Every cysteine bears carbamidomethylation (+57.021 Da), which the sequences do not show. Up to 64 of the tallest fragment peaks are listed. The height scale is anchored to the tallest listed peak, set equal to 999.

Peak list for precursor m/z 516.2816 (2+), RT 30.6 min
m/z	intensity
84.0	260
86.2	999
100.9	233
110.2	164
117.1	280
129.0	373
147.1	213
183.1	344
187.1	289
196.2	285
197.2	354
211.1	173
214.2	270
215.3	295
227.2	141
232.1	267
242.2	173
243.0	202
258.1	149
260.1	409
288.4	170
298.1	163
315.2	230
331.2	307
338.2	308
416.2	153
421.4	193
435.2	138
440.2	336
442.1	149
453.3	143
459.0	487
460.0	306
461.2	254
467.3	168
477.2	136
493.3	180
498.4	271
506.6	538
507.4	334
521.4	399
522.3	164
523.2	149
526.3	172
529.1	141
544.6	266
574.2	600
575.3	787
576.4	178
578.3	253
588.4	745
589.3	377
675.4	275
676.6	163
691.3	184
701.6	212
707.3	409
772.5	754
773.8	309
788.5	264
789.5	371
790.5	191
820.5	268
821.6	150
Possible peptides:
* CVPTDKAIK (secure, 99%)
Mods: only the fixed ones | Calculated mass: 1030.5481 Da | Error: +0.5 ppm | Matched intensity: 26% | Organism: Homo sapiens | Order not fixed by the main ion series: C1-V2, D5-K6, A7-I8
Interpreted peaks:
84.0	260	none
86.2	999	Imm-L/I
100.9	233	none
110.2	164	none
117.1	280	none
129.0	373	y1-H2O+
147.1	213	y1+
183.1	344	none
187.1	289	none
196.2	285	none
197.2	354	none
211.1	173	none
214.2	270	none
215.3	295	none
227.2	141	none
232.1	267	a2+
242.2	173	none
243.0	202	none
258.1	149	none
260.1	409	y2+ or b2+
288.4	170	none
298.1	163	none
315.2	230	none
331.2	307	y3+
338.2	308	y6++
416.2	153	none
421.4	193	none
435.2	138	none
440.2	336	b4-H2O+
442.1	149	none
453.3	143	none
459.0	487	none
460.0	306	none
461.2	254	none
467.3	168	none
477.2	136	none
493.3	180	none
498.4	271	none
506.6	538	none
507.4	334	none
521.4	399	none
522.3	164	none
523.2	149	none
526.3	172	none
529.1	141	none
544.6	266	none
574.2	600	y5+
575.3	787	none
576.4	178	none
578.3	253	none
588.4	745	none
589.3	377	none
675.4	275	y6+
676.6	163	none
691.3	184	none
701.6	212	none
707.3	409	none
772.5	754	y7+
773.8	309	none
788.5	264	none
789.5	371	none
790.5	191	none
820.5	268	none
821.6	150	none

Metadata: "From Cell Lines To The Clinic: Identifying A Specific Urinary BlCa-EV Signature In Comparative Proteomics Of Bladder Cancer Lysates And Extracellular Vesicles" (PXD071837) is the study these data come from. Organism of origin: Homo sapiens. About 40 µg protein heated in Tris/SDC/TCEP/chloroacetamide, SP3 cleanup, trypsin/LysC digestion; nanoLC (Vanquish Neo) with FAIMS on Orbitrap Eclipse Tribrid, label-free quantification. Proteins were proteolysed with trypsin. Instrument and fragmentation method: Orbitrap Eclipse, HCD. The fragment scans are low resolution (about ±0.5 m/z).